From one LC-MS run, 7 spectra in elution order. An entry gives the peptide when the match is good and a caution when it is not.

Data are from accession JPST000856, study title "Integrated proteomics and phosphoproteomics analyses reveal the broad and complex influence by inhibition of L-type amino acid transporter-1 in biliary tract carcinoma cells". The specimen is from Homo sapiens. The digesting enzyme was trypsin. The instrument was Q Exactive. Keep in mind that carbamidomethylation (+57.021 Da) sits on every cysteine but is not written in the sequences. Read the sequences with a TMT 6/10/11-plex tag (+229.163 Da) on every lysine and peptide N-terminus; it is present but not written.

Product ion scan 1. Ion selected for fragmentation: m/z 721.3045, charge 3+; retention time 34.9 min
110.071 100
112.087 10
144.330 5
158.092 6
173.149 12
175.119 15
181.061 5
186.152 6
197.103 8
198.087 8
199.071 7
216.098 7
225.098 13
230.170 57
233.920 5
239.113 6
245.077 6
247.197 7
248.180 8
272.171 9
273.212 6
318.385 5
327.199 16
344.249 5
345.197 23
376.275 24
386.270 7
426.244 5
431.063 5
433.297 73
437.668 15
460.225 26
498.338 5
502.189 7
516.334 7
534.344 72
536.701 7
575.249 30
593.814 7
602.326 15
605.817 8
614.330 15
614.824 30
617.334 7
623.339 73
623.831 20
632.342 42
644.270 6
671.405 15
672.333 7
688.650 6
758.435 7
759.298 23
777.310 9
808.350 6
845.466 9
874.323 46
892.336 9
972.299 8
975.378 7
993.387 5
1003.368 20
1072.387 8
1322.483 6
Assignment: DDDS[Phospho]DDESQSSHTGK picked at isotope +1 0.99
Taxon: Homo sapiens; Neutral mass: 2160.892 Da (M+1 peak)
Ions assigned:
110.071 100 imm H
112.087 10 unknown
144.330 5 unknown
158.092 6 unknown
173.149 12 unknown
175.119 15 unknown
181.061 5 unknown
186.152 6 unknown
197.103 8 SH-CO internal
198.087 8 SQ-H2O internal
199.071 7 unknown
216.098 7 SQ internal
225.098 13 SH internal
230.170 57 whole tag
233.920 5 unknown
239.113 6 HT internal
245.077 6 DE internal
247.197 7 unknown
248.180 8 unknown
272.171 9 unknown
273.212 6 unknown
318.385 5 unknown
327.199 16 y4-H2O²⁺
344.249 5 unknown
345.197 23 b1
376.275 24 y1
386.270 7 unknown
426.244 5 unknown
431.063 5 unknown
433.297 73 y2
437.668 15 unknown
460.225 26 b2
498.338 5 unknown
502.189 7 unknown
516.334 7 y3-H2O
534.344 72 y3
536.701 7 unknown
575.249 30 b3
593.814 7 unknown
602.326 15 unknown
605.817 8 unknown
614.330 15 unknown
614.824 30 unknown
617.334 7 unknown
623.339 73 unknown
623.831 20 unknown
632.342 42 unknown
644.270 6 b4-H3PO4
671.405 15 y4
672.333 7 unknown
688.650 6 unknown
758.435 7 y5
759.298 23 b5-H3PO4
777.310 9 unknown
808.350 6 unknown
845.466 9 y6
874.323 46 b6-H3PO4
892.336 9 unknown
972.299 8 b6
975.378 7 unknown
993.387 5 unknown
1003.368 20 b7-H3PO4
1072.387 8 unknown
1322.483 6 unknown

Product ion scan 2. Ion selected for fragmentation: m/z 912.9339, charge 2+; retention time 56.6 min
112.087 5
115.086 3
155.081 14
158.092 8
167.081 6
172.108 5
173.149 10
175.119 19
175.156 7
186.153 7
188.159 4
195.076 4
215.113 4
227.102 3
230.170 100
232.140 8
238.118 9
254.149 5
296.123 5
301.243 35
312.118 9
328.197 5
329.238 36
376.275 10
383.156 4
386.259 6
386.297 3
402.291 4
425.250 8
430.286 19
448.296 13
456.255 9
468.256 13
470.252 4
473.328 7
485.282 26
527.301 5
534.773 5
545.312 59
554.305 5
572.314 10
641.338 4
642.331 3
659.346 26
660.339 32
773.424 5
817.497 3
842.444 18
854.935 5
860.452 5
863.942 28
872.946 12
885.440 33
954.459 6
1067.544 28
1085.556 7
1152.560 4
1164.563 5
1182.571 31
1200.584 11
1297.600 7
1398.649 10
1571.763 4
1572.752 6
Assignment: VT[Phospho]N[Deamidated]DISPESSPGVGR 0.90
Precursor error: +1.5 ppm; Taxon: Homo sapiens; Neutral mass: 1823.853 Da
Ions assigned:
112.087 5 imm R-NH3
115.086 3 unknown
155.081 14 PG internal
158.092 8 y1-NH3
167.081 6 unknown
172.108 5 unknown
173.149 10 unknown
175.119 19 y1
175.156 7 unknown
186.153 7 unknown
188.159 4 unknown
195.076 4 unknown
215.113 4 y2-NH3
227.102 3 PE internal
230.170 100 whole tag
232.140 8 y2
238.118 9 unknown
254.149 5 PGV internal
296.123 5 unknown
301.243 35 a1
312.118 9 unknown
328.197 5 unknown
329.238 36 b1
376.275 10 unknown
383.156 4 unknown
386.259 6 unknown
386.297 3 unknown
402.291 4 unknown
425.250 8 unknown
430.286 19 unknown
448.296 13 unknown
456.255 9 unknown
468.256 13 y5-NH3
470.252 4 unknown
473.328 7 unknown
485.282 26 y5
527.301 5 b3-H3PO4
534.773 5 y11-NH3²⁺
545.312 59 unknown
554.305 5 y6-H2O
572.314 10 y6
641.338 4 y7-H2O
642.331 3 b4-H3PO4
659.346 26 y7
660.339 32 unknown
773.424 5 unknown
817.497 3 unknown
842.444 18 b6-H3PO4
854.935 5 unknown
860.452 5 unknown
863.942 28 p-H3PO4²⁺
872.946 12 unknown
885.440 33 y9
954.459 6 y10-H2O
1067.544 28 y11-H2O
1085.556 7 y11
1152.560 4 unknown
1164.563 5 unknown
1182.571 31 y12-H2O
1200.584 11 y12
1297.600 7 y13-H2O
1398.649 10 y14-H3PO4
1571.763 4 unknown
1572.752 6 unknown

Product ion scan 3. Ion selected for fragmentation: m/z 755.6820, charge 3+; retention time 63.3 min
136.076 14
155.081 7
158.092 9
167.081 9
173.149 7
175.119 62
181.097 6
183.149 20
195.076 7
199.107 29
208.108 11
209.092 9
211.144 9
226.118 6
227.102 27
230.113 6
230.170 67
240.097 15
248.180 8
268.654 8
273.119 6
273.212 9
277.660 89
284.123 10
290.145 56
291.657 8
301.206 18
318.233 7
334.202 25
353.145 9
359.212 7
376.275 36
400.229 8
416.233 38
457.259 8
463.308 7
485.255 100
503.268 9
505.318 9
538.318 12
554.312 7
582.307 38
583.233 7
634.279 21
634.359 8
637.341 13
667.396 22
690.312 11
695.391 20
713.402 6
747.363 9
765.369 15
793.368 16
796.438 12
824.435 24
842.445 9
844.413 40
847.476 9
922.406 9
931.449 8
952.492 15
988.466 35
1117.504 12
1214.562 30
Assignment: ADS[Phospho]PLEQPEGSPLTQDDR picked at isotope +1 0.99
Taxon: Homo sapiens; Neutral mass: 2264.024 Da (M+1 peak)
Ions assigned:
136.076 14 unknown
155.081 7 unknown
158.092 9 y1-NH3
167.081 9 unknown
173.149 7 unknown
175.119 62 y1
181.097 6 unknown
183.149 20 PL-CO internal
195.076 7 unknown
199.107 29 PE-CO internal
208.108 11 unknown
209.092 9 PE-H2O internal
211.144 9 PL internal
226.118 6 QP internal
227.102 27 PE internal
230.113 6 TQ internal
230.170 67 whole tag
240.097 15 unknown
248.180 8 unknown
268.654 8 unknown
273.119 6 y2-NH3
273.212 9 a1
277.660 89 unknown
284.123 10 PEG internal
290.145 56 y2
291.657 8 unknown
301.206 18 b1
318.233 7 unknown
334.202 25 unknown
353.145 9 unknown
359.212 7 unknown
376.275 36 unknown
400.229 8 unknown
416.233 38 b2
457.259 8 unknown
463.308 7 unknown
485.255 100 b3-H3PO4
503.268 9 unknown
505.318 9 unknown
538.318 12 unknown
554.312 7 unknown
582.307 38 b4-H3PO4
583.233 7 b3
634.279 21 y5
634.359 8 unknown
637.341 13 unknown
667.396 22 unknown
690.312 11 unknown
695.391 20 b5-H3PO4
713.402 6 unknown
747.363 9 y6
765.369 15 a5
793.368 16 b5
796.438 12 unknown
824.435 24 b6-H3PO4
842.445 9 unknown
844.413 40 y7
847.476 9 unknown
922.406 9 b6
931.449 8 y8
952.492 15 b7-H3PO4
988.466 35 y9
1117.504 12 y10
1214.562 30 y11

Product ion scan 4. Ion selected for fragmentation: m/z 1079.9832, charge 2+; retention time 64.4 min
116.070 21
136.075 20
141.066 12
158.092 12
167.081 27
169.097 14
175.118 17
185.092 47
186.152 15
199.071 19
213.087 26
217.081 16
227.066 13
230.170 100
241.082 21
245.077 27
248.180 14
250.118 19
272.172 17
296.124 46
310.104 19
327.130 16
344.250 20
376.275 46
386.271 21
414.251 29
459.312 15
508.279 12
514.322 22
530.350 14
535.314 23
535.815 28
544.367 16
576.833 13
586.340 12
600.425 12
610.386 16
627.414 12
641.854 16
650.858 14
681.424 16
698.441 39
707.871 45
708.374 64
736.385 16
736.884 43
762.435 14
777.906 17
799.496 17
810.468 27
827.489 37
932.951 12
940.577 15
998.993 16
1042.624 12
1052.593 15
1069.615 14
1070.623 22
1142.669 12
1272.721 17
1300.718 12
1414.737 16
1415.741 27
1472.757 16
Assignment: RQLAELETEDGM[Oxidation]QES[Phospho]P picked at isotope +1 0.98
Taxon: Homo sapiens; Neutral mass: 2157.952 Da (M+1 peak)
Ions assigned:
116.070 21 y1
136.075 20 unknown
141.066 12 unknown
158.092 12 unknown
167.081 27 unknown
169.097 14 unknown
175.118 17 unknown
185.092 47 y2-H3PO4
186.152 15 unknown
199.071 19 unknown
213.087 26 unknown
217.081 16 unknown
227.066 13 unknown
230.170 100 whole tag
241.082 21 unknown
245.077 27 unknown
248.180 14 unknown
250.118 19 unknown
272.172 17 unknown
296.124 46 unknown
310.104 19 unknown
327.130 16 unknown
344.250 20 unknown
376.275 46 unknown
386.271 21 b1
414.251 29 unknown
459.312 15 unknown
508.279 12 unknown
514.322 22 b2
530.350 14 unknown
535.314 23 unknown
535.815 28 unknown
544.367 16 unknown
576.833 13 b8-H2O²⁺
586.340 12 unknown
600.425 12 unknown
610.386 16 b3-NH3
627.414 12 b3
641.854 16 b9-NH3²⁺
650.858 14 unknown
681.424 16 b4-NH3
698.441 39 b4
707.871 45 b10²⁺
708.374 64 b10²⁺ isotope
736.385 16 b11²⁺
736.884 43 b11²⁺ isotope
762.435 14 unknown
777.906 17 unknown
799.496 17 a5
810.468 27 b5-NH3
827.489 37 b5
932.951 12 unknown
940.577 15 b6
998.993 16 unknown
1042.624 12 unknown
1052.593 15 b7-NH3
1069.615 14 b7
1070.623 22 b7 isotope
1142.669 12 unknown
1272.721 17 unknown
1300.718 12 unknown
1414.737 16 b10
1415.741 27 b10 isotope
1472.757 16 unknown

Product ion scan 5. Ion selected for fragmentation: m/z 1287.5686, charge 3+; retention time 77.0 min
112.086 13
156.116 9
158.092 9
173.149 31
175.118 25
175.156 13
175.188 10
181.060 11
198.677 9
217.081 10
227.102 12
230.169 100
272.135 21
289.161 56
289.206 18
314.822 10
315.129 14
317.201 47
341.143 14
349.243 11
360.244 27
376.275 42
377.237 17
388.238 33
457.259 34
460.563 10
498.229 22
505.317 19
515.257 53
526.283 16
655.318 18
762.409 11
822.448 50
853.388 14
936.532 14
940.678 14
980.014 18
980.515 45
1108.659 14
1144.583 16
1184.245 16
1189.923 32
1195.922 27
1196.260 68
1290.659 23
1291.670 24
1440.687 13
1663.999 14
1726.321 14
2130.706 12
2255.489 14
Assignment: SAS[Phospho]S[Phospho]ES[Phospho]EAENLEAQPQSTVRPEEIPPIPENR 0.70
Neutral mass: 3859.684 Da
Ions assigned:
112.086 13 imm R-NH3
156.116 9 unknown
158.092 9 y1-NH3
173.149 31 unknown
175.118 25 y1
175.156 13 unknown
175.188 10 unknown
181.060 11 unknown
198.677 9 unknown
217.081 10 unknown
227.102 12 unknown
230.169 100 whole tag
272.135 21 y2-NH3
289.161 56 y2
289.206 18 a1
314.822 10 unknown
315.129 14 AEN internal
317.201 47 b1
341.143 14 PEN internal
349.243 11 unknown
360.244 27 a2
376.275 42 unknown
377.237 17 unknown
388.238 33 b2
457.259 34 b3-H3PO4
460.563 10 unknown
498.229 22 y4-NH3
505.317 19 unknown
515.257 53 y4
526.283 16 unknown
655.318 18 unknown
762.409 11 unknown
822.448 50 y7
853.388 14 unknown
936.532 14 unknown
940.678 14 unknown
980.014 18 y17²⁺
980.515 45 unknown
1108.659 14 unknown
1144.583 16 unknown
1184.245 16 unknown
1189.923 32 unknown
1195.922 27 unknown
1196.260 68 unknown
1290.659 23 y11
1291.670 24 y11 isotope
1440.687 13 unknown
1663.999 14 unknown
1726.321 14 unknown
2130.706 12 unknown
2255.489 14 unknown

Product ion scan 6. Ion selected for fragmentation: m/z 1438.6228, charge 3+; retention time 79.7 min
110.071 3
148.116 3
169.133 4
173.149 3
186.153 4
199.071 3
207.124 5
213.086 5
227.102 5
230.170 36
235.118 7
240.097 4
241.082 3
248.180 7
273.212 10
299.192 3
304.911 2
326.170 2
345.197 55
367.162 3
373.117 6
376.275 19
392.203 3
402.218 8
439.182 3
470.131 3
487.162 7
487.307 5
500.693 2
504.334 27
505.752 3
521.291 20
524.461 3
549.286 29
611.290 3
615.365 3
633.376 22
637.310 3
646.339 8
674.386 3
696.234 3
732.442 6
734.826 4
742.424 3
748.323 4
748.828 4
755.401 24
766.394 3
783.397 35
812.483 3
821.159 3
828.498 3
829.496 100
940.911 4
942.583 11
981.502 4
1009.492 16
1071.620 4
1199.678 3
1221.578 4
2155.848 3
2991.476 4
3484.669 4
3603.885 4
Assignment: N[Deamidated]GFPHPEPDCNPS[Phospho]EAAS[Phospho]EESNSEIEQEIPVEQK 0.90
Precursor error: +0.6 ppm; Taxon: Homo sapiens; Neutral mass: 4312.847 Da
Ions assigned:
110.071 3 imm H
148.116 3 unknown
169.133 4 unknown
173.149 3 unknown
186.153 4 unknown
199.071 3 unknown
207.124 5 PH-CO internal
213.086 5 PD internal
227.102 5 PE internal
230.170 36 whole tag
235.118 7 PH internal
240.097 4 unknown
241.082 3 unknown
248.180 7 unknown
273.212 10 unknown
299.192 3 unknown
304.911 2 unknown
326.170 2 PVE internal
345.197 55 b1
367.162 3 unknown
373.117 6 PDC internal
376.275 19 y1
392.203 3 b5²⁺
402.218 8 b2
439.182 3 PEPD internal
470.131 3 unknown
487.162 7 PDCN internal
487.307 5 y2-NH3
500.693 2 unknown
504.334 27 y2
505.752 3 unknown
521.291 20 a3
524.461 3 unknown
549.286 29 b3
611.290 3 b9²⁺
615.365 3 y3-H2O
633.376 22 y3
637.310 3 unknown
646.339 8 b4
674.386 3 unknown
696.234 3 unknown
732.442 6 y4
734.826 4 unknown
742.424 3 unknown
748.323 4 b11²⁺
748.828 4 b11²⁺ isotope
755.401 24 a5
766.394 3 unknown
783.397 35 b5
812.483 3 unknown
821.159 3 unknown
828.498 3 unknown
829.496 100 y5
940.911 4 unknown
942.583 11 y6
981.502 4 a7
1009.492 16 b7
1071.620 4 y7
1199.678 3 y8
1221.578 4 b9
2155.848 3 unknown
2991.476 4 unknown
3484.669 4 unknown
3603.885 4 unknown

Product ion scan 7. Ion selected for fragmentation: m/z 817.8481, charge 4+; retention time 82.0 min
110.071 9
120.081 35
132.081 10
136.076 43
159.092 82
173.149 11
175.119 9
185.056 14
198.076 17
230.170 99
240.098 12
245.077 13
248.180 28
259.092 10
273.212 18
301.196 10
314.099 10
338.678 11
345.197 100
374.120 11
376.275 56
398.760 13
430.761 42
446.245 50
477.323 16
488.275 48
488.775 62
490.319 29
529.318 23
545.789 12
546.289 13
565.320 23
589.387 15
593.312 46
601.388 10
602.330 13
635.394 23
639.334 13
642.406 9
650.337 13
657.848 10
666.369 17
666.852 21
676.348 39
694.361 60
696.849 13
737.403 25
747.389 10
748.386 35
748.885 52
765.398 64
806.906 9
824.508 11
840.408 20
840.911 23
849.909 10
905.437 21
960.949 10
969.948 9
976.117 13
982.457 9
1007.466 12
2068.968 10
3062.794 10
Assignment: N[Deamidated]T[Phospho]FT[Phospho]AWSDEESDYEIDDRDVNK 0.60 or NTFTAWS[Phospho]DEES[Phospho]DYEIDDRDVNK picked at isotope +1 0.20 or NTFT[Phospho]AWSDEES[Phospho]DYEIDDRDVNK picked at isotope +1 0.05
Taxon: Homo sapiens; Neutral mass: 3267.363 Da
Ions assigned for the leading candidate:
110.071 9 unknown
120.081 35 imm F
132.081 10 unknown
136.076 43 imm Y
159.092 82 imm W
173.149 11 unknown
175.119 9 unknown
185.056 14 unknown
198.076 17 unknown
230.170 99 whole tag
240.098 12 unknown
245.077 13 unknown
248.180 28 unknown
259.092 10 unknown
273.212 18 unknown
301.196 10 unknown
314.099 10 unknown
338.678 11 unknown
345.197 100 b1
374.120 11 DEE internal
376.275 56 y1
398.760 13 unknown
430.761 42 y5²⁺
446.245 50 unknown
477.323 16 unknown
488.275 48 y6²⁺
488.775 62 unknown
490.319 29 y2
529.318 23 unknown
545.789 12 y7²⁺
546.289 13 y7²⁺ isotope
565.320 23 unknown
589.387 15 y3
593.312 46 unknown
601.388 10 unknown
602.330 13 y8²⁺
635.394 23 unknown
639.334 13 unknown
642.406 9 unknown
650.337 13 unknown
657.848 10 y9-H2O²⁺
666.369 17 unknown
666.852 21 y9²⁺
676.348 39 unknown
694.361 60 unknown
696.849 13 unknown
737.403 25 unknown
747.389 10 unknown
748.386 35 y10²⁺
748.885 52 y10²⁺ isotope
765.398 64 unknown
806.906 9 unknown
824.508 11 unknown
840.408 20 y12-H2O²⁺
840.911 23 y12-H2O²⁺ isotope
849.909 10 unknown
905.437 21 unknown
960.949 10 unknown
969.948 9 y14-NH3²⁺
976.117 13 unknown
982.457 9 unknown
1007.466 12 unknown
2068.968 10 unknown
3062.794 10 unknown